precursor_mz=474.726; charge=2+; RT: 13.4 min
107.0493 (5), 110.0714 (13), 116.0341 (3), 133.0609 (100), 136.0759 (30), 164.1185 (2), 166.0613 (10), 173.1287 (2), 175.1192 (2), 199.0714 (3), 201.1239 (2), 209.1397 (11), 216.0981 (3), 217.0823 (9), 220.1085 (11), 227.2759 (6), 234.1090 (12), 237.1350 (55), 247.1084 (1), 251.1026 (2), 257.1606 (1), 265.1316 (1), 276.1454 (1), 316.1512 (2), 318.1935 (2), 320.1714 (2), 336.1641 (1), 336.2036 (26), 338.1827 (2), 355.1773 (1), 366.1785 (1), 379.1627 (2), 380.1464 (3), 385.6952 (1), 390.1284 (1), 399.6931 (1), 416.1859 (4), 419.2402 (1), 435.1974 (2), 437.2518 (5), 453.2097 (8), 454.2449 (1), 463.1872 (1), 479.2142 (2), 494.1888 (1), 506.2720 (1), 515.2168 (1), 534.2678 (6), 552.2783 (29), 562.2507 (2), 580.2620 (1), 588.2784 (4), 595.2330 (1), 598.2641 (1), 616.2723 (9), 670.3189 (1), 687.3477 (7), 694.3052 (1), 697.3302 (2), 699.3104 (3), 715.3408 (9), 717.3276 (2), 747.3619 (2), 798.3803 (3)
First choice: VHVTDYTN - high, 99%
Modified residues: none | Calculated mass: 947.4349 Da | Explained intensity: 82% | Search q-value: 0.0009 | Termini: one end was not made by the enzyme | Stretches of unproven order: V1-H2
Peak identities: [(133.0609, "y1"), (237.1350, "b2"), (136.0759, "immonium Y"), (552.2783, "b5"), (336.2036, "b3"), (110.0714, "immonium H"), (234.1090, "y2"), (209.1397, "a2"), (715.3408, "b6"), (217.0823, "y2-NH3"), (453.2097, "int. HVTD"), (687.3477, "a6"), (534.2678, "b5-H2O"), (437.2518, "b4"), (416.1859, "y7-H2O^2"), (116.0341, "y1-NH3"), (798.3803, "b7-H2O"), (216.0981, "y2-H2O"), (380.1464, "y3-NH3"), (173.1287, "int. VT-CO"), (316.1512, "int. VTD"), (379.1627, "y3-H2O"), (479.2142, "int. VTDY"), (338.1827, "int. HVT"), (201.1239, "int. VT"), (318.1935, "b3-H2O"), (697.3302, "b6-H2O"), (320.1714, "int. HVT-H2O"), (419.2402, "b4-H2O"), (694.3052, "y6-H2O"), (399.6931, "b7-H2O^2"), (494.1888, "y4-H2O"), (595.2330, "y5-H2O")]

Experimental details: Digested with trypsin. MS/MS fragmentation: HCD.